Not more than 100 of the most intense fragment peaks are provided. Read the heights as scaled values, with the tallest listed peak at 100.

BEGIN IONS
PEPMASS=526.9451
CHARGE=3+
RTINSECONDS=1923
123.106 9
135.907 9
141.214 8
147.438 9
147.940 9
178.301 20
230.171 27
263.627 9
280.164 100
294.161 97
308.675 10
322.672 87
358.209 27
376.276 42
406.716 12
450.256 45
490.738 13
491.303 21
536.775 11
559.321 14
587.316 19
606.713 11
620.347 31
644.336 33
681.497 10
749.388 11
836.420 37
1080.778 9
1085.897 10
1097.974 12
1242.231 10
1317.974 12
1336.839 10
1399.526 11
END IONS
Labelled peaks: y1 376.276, y2 491.303, y3 620.347, y4 749.388, y5 836.420, b2 450.256, b3 587.316, b3++ 294.161, b4 644.336, b4++ 322.672, b6-H2O++ 406.716, a3 559.321, cleaved tag 230.171
Top candidate: (tmt)-YGHGVSEEDK(tmt)
Confidence: 99%
Alternative assignments: none found
Calculated monoisotopic mass: 1577.8091 Da
Bond coverage: 8 of 9
Species: Mus musculus
Measured neutral mass: 1577.813 Da

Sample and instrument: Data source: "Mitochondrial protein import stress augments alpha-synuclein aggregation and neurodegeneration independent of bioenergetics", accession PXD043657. Sample species: Mus musculus. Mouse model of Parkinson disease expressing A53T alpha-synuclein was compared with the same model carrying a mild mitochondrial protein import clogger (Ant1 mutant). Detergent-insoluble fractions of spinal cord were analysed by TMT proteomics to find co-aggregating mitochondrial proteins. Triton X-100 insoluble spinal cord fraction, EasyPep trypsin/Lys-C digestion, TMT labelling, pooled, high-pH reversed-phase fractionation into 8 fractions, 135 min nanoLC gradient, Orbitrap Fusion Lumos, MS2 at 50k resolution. Sample conditions: material: spinal cord, Triton X-100 insoluble fraction; extract: 0.5% Triton X-100 insoluble fraction. The enzyme used for digestion was trypsin. Acquired on Orbitrap Fusion Lumos.